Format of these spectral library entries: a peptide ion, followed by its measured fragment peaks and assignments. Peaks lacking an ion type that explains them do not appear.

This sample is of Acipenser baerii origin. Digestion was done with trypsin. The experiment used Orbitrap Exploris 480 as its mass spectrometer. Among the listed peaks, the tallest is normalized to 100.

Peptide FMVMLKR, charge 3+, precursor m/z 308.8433
- 104.053 | 20 = immonium M
- 120.081 | 100 = immonium F
- 175.119 | 14 = y1
- 203.120 | 44 = internal-MV-CO
- 231.117 | 8 = internal-MV
- 251.121 | 5 = a2
- 274.175 | 6 = y4²⁺
- 303.214 | 5 = y2
- 389.225 | 3 = y6²⁺
- 547.339 | 57 = y4
- 646.410 | 28 = y5
Conf.: confident